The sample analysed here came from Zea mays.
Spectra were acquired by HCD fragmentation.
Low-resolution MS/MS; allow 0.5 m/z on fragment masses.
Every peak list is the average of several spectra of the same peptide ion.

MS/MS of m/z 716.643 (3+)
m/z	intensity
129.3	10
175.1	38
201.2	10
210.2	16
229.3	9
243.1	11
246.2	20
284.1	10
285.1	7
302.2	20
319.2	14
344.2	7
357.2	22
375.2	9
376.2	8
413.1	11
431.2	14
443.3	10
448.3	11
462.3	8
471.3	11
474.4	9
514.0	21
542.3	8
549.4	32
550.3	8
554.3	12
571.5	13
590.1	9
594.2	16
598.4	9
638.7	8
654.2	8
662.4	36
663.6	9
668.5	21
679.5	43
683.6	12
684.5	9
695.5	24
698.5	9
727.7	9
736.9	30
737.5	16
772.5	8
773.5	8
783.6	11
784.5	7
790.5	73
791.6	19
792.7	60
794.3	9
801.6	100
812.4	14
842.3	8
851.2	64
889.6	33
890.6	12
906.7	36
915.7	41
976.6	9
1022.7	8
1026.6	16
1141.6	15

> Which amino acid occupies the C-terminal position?
R, that is, arginine.

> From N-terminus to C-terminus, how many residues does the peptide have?
Residue count: 19.

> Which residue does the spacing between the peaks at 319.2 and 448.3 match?
Observed 129.1, residue mass 129.0, matched to glutamate (E).

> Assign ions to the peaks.
175.1 → y1
462.3 → y4
549.4 → y5
662.4 → y6
790.5 → y7
889.6 → y8
1026.6 → y9
514.0 → y9^2+
1141.6 → y10
571.5 → y10^2+
679.5 → y12^2+
736.9 → y13^2+
801.6 → y14^2+
851.2 → y15^2+
915.7 → y16^2+
319.2 → b3
448.3 → b4
344.2 → y3-NH3
772.5 → y7-H2O
906.7 → y16-H2O^2+
302.2 → b3-NH3
431.2 → b4-NH3
550.3 → y5 M+1
663.6 → y6 M+1
791.6 → y7 M+1
890.6 → y8 M+1

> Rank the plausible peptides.
#1 NGM(ox)EVEDSEDHVQLSTADR (prob. 99%)

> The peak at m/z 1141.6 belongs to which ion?
m/z 1141.6 is assigned as y10, that is, the last 10 residues (DHVQLSTADR), charge 1+.